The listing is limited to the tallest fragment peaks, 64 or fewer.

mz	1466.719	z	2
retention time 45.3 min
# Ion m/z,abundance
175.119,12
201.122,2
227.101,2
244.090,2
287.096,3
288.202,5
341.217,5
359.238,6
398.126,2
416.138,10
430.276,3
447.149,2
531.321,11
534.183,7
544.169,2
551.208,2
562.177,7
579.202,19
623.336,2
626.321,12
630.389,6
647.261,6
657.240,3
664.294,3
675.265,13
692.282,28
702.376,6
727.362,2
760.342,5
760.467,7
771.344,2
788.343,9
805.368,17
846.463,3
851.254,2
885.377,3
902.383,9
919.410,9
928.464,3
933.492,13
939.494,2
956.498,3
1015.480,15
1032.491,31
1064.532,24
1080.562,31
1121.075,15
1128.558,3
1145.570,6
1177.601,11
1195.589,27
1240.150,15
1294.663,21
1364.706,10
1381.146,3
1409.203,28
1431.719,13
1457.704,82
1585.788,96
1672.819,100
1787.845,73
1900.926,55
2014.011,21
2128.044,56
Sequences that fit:
#1 DGNEYLINLIDSPGHVDFSSEVTAALR	0.99
Modifications: none | Formula: C128H198N34O45 | Calculated mass: 2931.4250 Da | Neutral mass: 2931.423 Da | Order not fixed by the main ion series: G2-N3, P13-G14, S20-E21
Marked peaks: {"1672.819": "y16", "1585.788": "y15", "1457.704": "precursor-H2O(2+)", "1787.845": "y17", "2128.044": "y20", "1900.926": "y18", "1032.491": "b9", "1080.562": "y10", "692.282": "b6", "1409.203": "y26(2+)", "1195.589": "y11", "1064.532": "y20(2+)", "2014.011": "y19", "1294.663": "y12", "579.202": "b5", "805.368": "b7", "1121.075": "y21(2+)", "933.492": "y9", "1431.719": "y13", "675.265": "b6-NH3", "175.119": "y1", "1177.601": "y22(2+)", "531.321": "y5", "416.138": "b4", "919.410": "b8", "788.343": "b7-NH3", "902.383": "b8-NH3", "562.177": "b5-NH3", "1145.570": "b10", "630.389": "y6", "359.238": "y3", "288.202": "y2", "341.217": "LIN internal", "430.276": "y4", "664.294": "a6", "1128.558": "b10-NH3", "287.096": "b3", "846.463": "y8", "551.208": "a5", "398.126": "b4-H2O", "201.122": "VT internal", "244.090": "NE internal"}

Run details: The sample is from Arabidopsis thaliana. Cleavage enzyme: trypsin.